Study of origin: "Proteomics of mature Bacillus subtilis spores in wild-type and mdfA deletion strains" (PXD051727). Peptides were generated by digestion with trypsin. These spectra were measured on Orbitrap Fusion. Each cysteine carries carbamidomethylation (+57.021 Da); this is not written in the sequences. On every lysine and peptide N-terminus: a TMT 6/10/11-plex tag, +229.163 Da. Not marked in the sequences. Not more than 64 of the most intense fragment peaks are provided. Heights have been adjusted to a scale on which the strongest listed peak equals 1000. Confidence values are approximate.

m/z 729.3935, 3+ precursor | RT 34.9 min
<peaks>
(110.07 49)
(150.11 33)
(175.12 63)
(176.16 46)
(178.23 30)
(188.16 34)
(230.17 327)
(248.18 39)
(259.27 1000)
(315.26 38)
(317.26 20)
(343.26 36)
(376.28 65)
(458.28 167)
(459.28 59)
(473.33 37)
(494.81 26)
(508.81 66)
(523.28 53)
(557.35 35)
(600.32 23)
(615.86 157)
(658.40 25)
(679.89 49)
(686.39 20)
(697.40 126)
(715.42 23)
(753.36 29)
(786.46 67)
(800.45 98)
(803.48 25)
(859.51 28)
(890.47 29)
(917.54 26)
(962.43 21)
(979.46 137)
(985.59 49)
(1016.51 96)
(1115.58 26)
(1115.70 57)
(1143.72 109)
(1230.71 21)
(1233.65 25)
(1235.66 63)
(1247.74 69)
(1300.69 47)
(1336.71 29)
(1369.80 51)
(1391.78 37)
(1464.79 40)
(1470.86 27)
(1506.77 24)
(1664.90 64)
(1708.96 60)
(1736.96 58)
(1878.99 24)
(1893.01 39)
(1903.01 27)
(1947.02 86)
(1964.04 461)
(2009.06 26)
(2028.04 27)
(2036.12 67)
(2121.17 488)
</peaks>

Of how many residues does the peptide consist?
Peptide length = 15 residues.

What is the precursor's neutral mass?
2185.159 Da; that is (m/z − 1.00728) times 3.

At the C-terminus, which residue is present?
The residue is arginine (R).

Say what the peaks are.
y1 +R 175.12
b1 +I 343.26
b2 +D 458.28
b3 +V 557.35
b4 +T 658.40
b5 +G 715.42
b6 +A 786.46
b7 +K 1143.72
b9 +PE 1369.80
b10 +T 1470.86
b11++ +E 800.45
b12 +H 1736.96
y4-CH4SO 523.28
y6-CH4SO 753.36
y8-CH4SO 979.46
y9-CH4SO 1336.71
y13-CH4SO 1664.90
a1 315.26
a12 1708.96
Imm-H 110.07
cleaved tag 230.17

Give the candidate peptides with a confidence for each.
1. IDVTGAKPETEHQM[+15.9949]R (secure)

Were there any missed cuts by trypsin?
Zero.